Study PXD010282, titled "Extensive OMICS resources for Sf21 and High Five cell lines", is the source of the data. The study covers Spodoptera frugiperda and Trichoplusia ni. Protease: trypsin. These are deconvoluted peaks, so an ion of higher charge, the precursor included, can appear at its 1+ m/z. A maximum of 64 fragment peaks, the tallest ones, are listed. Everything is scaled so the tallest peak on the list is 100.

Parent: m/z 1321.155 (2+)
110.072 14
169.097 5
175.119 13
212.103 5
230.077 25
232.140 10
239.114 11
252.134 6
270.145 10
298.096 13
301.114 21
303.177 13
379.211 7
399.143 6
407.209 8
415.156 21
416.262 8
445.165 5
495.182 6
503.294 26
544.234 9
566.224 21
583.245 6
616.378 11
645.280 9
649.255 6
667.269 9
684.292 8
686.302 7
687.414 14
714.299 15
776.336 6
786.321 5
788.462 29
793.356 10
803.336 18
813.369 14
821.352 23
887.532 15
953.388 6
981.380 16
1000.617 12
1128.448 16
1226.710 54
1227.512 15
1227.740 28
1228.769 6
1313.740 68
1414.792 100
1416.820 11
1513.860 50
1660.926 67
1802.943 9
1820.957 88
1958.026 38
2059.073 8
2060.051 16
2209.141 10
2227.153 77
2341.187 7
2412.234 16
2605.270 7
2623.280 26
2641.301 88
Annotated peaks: 175.12 y1 +R; 232.14 y2 +G; 303.18 y3 +A; 416.26 y4 +L; 503.29 y5 +S; 616.38 y6 +L; 687.41 y7 +A; 788.46 y8 +T; 887.53 y9 +V; 1000.62 y10 +L; 1226.71 y12 +PE; 1313.74 y13 +S; 1414.79 y14 +T; 1513.86 y15 +V; 1660.93 y16 +F; 1820.96 y17 +C(cam); 1958.03 y18 +H; 2059.07 y19 +T; 2227.15 y21 +PA; 2341.19 y22 +N; 2412.23 y23 +A; 230.08 b2 +ND; 301.11 b3 +A; 415.16 b4 +N; 583.25 b6 +PA; 684.29 b7 +T; 821.35 b8 +H; 981.38 b9 +C(cam); 1128.45 b10 +F; 1227.51 b11 +V; 1802.94 y17-18; 2209.14 y21-18; 495.18 b5-17; 566.22 b6-17; 667.27 b7-17; 803.34 b8-18; 793.36 a8; 953.39 a9; 2641.30 prec; 169.10 internal PA; 212.10 internal NP; 239.11 internal TH; 252.13 internal PAT-18; 270.15 internal PAT; 298.10 internal HC(cam); 399.14 internal THC(cam); 445.17 internal HC(cam)F; 544.23 internal HC(cam)FV; 714.30 internal PATHC(cam)F; 110.07 imm H
Assignment: NDANPATHC(cam)FVTSPELVTALSLAGR - 99%
Chemical formula: C113H181N33O38S; Cleavages seen: 21 of 24; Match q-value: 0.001